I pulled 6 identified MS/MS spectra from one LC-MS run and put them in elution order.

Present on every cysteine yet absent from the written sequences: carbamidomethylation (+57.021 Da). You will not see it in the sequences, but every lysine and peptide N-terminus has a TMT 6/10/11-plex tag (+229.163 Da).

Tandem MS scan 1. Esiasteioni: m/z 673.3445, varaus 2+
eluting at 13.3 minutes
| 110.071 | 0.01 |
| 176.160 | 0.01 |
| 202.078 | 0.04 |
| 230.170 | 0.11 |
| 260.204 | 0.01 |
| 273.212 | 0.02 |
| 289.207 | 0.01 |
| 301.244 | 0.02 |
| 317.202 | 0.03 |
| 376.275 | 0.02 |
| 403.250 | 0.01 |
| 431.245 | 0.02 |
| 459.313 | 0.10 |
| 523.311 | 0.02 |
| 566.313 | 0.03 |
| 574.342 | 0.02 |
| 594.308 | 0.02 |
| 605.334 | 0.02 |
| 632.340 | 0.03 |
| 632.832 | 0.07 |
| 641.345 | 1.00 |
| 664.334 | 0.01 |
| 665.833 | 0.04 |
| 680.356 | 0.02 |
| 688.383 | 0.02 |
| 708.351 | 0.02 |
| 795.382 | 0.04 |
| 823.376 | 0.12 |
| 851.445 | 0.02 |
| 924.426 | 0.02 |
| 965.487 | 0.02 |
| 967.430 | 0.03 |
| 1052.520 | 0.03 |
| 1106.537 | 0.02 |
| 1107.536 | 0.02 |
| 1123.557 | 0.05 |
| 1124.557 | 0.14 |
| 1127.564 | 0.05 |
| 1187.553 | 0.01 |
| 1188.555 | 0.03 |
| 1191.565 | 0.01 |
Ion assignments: 376.275 = y1 +K, 523.311 = y2 +M(ox), 317.202 = b1 +S, 431.245 = b2 +N, 594.308 = b3 +Y, 708.351 = b4 +N, 823.376 = b5 +D, 459.313 = y2-CH4SO, 574.342 = y3-CH4SO, 688.383 = y4-CH4SO, 851.445 = y5-CH4SO, 965.487 = y6-CH4SO, 289.207 = a1, 403.250 = a2, 566.313 = a3, 680.356 = a4, 795.382 = a5, 641.345 = parent-CH4SO^2+, 664.334 = parent-H2O^2+, 230.170 = cleaved tag
ID: SNYNDM(ox)K, fairly high
PTMs: oxidation on M6 | Mass error: -0.4 ppm | Neutral mass: 1344.674 Da

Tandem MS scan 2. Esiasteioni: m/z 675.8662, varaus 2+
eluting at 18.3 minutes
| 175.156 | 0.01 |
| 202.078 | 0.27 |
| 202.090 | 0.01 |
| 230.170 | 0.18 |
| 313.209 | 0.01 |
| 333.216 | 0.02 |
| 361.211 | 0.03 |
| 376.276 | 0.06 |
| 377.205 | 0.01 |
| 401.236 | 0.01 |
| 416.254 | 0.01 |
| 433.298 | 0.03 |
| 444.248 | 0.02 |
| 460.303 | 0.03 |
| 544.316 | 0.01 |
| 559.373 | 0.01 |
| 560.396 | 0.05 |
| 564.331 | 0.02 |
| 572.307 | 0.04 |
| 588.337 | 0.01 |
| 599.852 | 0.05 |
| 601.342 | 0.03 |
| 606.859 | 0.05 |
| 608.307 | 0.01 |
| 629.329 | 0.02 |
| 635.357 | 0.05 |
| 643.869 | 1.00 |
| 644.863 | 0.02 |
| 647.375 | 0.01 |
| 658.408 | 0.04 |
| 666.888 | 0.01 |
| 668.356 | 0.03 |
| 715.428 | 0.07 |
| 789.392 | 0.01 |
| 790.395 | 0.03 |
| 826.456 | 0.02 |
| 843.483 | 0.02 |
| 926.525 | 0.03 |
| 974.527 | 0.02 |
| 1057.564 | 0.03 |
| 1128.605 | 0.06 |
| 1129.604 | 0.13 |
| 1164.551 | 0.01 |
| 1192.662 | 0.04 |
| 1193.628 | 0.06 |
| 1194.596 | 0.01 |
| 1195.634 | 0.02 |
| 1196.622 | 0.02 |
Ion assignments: 376.276 = y1 +K, 433.298 = y2 +G, 658.408 = y4 +PQ, 715.428 = y5 +G, 843.483 = y6 +Q, 974.527 = y7 +M, 377.205 = b1 +M(ox), 826.456 = y6-NH3, 444.248 = b2-CH4SO, 572.307 = b3-CH4SO, 629.329 = b4-CH4SO, 608.307 = a3, 643.869 = parent-CH4SO^2+, 230.170 = cleaved tag
ID: M(ox)MQGPQGK, fairly high
PTMs: oxidation on M1 | Mass error: -1.7 ppm | Neutral mass: 1349.718 Da

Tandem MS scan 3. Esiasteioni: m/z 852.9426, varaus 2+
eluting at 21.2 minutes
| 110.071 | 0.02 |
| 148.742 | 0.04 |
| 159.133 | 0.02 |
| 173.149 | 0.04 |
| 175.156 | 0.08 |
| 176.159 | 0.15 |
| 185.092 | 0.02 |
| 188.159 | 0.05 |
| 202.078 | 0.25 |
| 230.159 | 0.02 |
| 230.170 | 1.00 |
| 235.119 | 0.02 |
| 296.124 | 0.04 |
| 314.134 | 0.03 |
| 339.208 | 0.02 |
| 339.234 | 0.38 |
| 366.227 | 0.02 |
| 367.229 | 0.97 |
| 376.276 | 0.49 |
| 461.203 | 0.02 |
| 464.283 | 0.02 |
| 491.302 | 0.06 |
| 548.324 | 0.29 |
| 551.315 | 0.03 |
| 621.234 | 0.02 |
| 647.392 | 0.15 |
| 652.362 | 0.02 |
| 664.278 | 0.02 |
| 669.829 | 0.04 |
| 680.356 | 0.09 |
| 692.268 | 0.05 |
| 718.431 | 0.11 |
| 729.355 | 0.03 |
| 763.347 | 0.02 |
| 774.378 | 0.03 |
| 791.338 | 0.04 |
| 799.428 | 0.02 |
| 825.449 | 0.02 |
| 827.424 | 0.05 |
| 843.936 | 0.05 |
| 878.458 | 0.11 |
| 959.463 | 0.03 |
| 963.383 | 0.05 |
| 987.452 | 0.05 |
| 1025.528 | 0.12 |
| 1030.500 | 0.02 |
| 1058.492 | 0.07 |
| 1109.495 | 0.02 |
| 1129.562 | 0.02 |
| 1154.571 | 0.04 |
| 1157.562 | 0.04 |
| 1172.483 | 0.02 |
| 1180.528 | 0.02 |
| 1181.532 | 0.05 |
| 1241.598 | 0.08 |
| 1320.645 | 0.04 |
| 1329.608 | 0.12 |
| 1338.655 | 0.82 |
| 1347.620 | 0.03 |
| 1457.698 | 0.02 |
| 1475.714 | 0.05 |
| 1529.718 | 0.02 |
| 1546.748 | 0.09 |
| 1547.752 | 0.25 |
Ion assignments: 376.276 = y1 +K, 491.302 = y2 +D, 548.324 = y3 +G, 647.392 = y4 +V, 718.431 = y5 +A, 878.458 = y6 +C, 1025.528 = y7 +F, 1154.571 = y8 +E, 1241.598 = y9 +S, 1338.655 = y10 +P, 669.829 = y10^2+, 367.229 = b1 +H, 464.283 = b2 +P, 551.315 = b3 +S, 680.356 = b4 +E, 827.424 = b5 +F, 987.452 = b6 +C, 1058.492 = b7 +A, 1157.562 = b8 +V, 1329.608 = b10 +GD, 1320.645 = y10-H2O, 339.234 = a1, 652.362 = a4, 799.428 = a5, 959.463 = a6, 1030.500 = a7, 1129.562 = a8, 843.936 = parent-H2O^2+, 185.092 = int(PS), 296.124 = int(PSE-H2O), 314.134 = int(PSE), 461.203 = int(PSEF), 621.234 = int(PSEFC), 692.268 = int(PSEFCA), 110.071 = imm. H, 230.170 = cleaved tag
ID: HPSEFCAVGDK, high
PTMs: only the fixed ones | Mass error: -0.0 ppm | Neutral mass: 1703.871 Da

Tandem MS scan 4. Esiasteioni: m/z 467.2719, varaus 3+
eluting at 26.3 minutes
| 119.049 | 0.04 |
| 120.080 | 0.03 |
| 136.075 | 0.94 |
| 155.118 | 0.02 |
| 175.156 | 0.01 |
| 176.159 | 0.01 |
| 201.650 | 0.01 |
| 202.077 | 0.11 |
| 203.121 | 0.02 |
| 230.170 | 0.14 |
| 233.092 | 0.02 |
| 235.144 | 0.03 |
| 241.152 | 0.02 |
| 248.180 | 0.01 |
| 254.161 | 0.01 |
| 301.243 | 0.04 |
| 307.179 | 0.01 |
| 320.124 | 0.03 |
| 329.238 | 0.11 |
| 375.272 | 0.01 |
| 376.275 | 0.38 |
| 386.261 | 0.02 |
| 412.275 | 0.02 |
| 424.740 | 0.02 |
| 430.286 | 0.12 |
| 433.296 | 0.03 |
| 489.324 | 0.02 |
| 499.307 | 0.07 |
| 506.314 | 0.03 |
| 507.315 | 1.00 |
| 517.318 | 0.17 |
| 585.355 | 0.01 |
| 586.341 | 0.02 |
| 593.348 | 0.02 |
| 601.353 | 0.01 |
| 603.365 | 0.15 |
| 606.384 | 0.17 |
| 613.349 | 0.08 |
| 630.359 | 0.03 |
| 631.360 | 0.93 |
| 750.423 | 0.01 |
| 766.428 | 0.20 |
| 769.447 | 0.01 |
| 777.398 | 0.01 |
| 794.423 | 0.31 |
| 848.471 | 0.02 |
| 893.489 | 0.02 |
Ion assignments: 376.275 = y1 +K, 507.315 = y2 +M, 254.161 = y2^2+, 606.384 = y3 +V, 769.447 = y4 +Y, 329.238 = b1 +V, 430.286 = b2 +T, 517.318 = b3 +S, 631.360 = b4 +N, 794.423 = b5 +Y, 893.489 = b6 +V, 412.275 = b2-H2O, 499.307 = b3-H2O, 613.349 = b4-H2O, 777.398 = b5-NH3, 301.243 = a1, 489.324 = a3, 603.365 = a4, 766.428 = a5, 136.075 = imm. Y, 230.170 = cleaved tag
ID: VTSNYVMK, high
PTMs: only the fixed ones | Mass error: -0.6 ppm | Neutral mass: 1398.794 Da

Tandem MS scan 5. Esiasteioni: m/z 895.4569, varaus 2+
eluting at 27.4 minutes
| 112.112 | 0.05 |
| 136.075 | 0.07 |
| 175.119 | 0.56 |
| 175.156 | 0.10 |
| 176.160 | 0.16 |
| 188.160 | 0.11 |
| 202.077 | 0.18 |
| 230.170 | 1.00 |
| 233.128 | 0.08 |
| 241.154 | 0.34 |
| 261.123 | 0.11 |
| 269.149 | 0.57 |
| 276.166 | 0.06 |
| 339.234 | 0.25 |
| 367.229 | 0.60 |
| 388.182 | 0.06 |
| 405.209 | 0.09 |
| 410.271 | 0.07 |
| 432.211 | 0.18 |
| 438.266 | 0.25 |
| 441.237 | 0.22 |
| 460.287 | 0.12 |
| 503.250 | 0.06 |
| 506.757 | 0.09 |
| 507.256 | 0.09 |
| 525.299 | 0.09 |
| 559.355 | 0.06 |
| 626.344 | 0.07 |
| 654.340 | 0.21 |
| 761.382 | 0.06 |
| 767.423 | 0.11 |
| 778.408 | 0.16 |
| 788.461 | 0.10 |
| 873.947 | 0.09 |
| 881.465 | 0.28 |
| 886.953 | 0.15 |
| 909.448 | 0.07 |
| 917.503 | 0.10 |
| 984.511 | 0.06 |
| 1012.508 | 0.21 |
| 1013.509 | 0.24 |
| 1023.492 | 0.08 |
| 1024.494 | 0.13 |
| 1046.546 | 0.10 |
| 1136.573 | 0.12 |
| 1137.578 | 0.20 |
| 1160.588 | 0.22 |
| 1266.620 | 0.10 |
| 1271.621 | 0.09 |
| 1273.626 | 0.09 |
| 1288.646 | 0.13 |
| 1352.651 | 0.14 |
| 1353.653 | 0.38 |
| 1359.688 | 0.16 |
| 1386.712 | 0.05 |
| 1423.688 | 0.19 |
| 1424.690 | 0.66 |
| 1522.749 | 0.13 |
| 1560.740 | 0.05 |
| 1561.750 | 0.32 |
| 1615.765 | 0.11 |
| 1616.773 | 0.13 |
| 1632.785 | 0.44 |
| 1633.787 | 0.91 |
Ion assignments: 175.119 = y1 +R, 405.209 = y3 +TE, 778.408 = y6 +PYI, 909.448 = y7 +M, 1023.492 = y8 +N, 1136.573 = y9 +L, 1352.651 = y11 +SE, 1423.688 = y12 +A, 367.229 = b1 +H, 438.266 = b2 +A, 525.299 = b3 +S, 654.340 = b4 +E, 767.423 = b5 +L, 881.465 = b6 +N, 441.237 = b6^2+, 1012.508 = b7 +M, 506.757 = b7^2+, 388.182 = y3-NH3, 761.382 = y6-NH3, 503.250 = y8-H2O^2+, 339.234 = a1, 410.271 = a2, 626.344 = a4, 984.511 = a7, 886.953 = parent-NH3^2+, 136.075 = imm. Y, 230.170 = cleaved tag, 507.256 = b7^2+ iso1, 1013.509 = b7 iso1
ID: HASELNMPYITER, high
PTMs: only the fixed ones | Mass error: -2.2 ppm | Neutral mass: 1788.899 Da

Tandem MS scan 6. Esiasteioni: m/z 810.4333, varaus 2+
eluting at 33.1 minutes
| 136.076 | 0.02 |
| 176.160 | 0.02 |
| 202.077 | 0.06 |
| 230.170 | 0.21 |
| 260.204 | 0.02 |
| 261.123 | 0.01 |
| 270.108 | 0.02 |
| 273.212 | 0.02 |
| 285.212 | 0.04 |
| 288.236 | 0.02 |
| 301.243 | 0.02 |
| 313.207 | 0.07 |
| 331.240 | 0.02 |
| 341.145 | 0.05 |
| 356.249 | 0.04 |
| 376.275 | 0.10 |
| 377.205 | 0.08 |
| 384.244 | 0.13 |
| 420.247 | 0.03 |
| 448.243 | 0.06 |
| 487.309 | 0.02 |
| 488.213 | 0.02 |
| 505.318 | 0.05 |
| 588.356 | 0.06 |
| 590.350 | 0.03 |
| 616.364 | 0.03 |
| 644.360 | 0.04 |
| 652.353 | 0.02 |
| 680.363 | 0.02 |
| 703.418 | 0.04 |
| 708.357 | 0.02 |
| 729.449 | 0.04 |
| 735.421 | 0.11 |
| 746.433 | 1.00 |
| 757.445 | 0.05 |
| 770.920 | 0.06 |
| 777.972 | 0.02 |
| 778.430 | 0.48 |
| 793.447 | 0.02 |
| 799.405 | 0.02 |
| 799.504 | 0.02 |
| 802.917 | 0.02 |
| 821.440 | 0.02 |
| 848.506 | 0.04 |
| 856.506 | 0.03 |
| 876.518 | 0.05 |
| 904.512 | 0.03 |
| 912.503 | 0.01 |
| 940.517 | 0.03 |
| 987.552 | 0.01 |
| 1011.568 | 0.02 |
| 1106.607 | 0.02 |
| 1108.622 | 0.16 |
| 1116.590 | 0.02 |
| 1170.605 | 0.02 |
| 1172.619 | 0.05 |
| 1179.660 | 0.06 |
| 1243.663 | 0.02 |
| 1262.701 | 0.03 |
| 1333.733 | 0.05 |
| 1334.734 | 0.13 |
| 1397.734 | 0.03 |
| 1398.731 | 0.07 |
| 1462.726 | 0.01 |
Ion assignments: 376.275 = y1 +K, 505.318 = y2 +E, 652.353 = y3 +M(ox), 912.503 = y5 +IF, 1172.619 = y7 +PY, 1243.663 = y8 +A, 377.205 = b1 +M(ox), 448.243 = b2 +A, 708.357 = b4 +PY, 821.440 = b5 +I, 487.309 = y2-H2O, 588.356 = y3-CH4SO, 735.421 = y4-CH4SO, 848.506 = y5-CH4SO, 1011.568 = y6-CH4SO, 1108.622 = y7-CH4SO, 1179.660 = y8-CH4SO, 384.244 = b2-CH4SO, 644.360 = b4-CH4SO, 757.445 = b5-CH4SO, 904.512 = b6-CH4SO, 420.247 = a2, 680.363 = a4, 793.447 = a5, 778.430 = parent-CH4SO^2+, 136.076 = imm. Y, 230.170 = cleaved tag
ID: M(ox)APYIFM(ox)EK, fairly high
PTMs: oxidation on M1 and oxidation on M7 | Mass error: +1.0 ppm | Neutral mass: 1618.852 Da

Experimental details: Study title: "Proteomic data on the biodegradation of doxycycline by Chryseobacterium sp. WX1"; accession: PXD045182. Sample origin: Chryseobacterium sp. P567. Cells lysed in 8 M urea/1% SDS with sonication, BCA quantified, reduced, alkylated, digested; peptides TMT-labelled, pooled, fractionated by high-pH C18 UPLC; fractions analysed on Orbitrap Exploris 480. The sample: strain: WX1; material: cells; time: 24 h; medium: doxycycline degradation medium. Peptides were generated by digestion with trypsin. Note that the data were acquired on Orbitrap Exploris 480 with HCD fragmentation.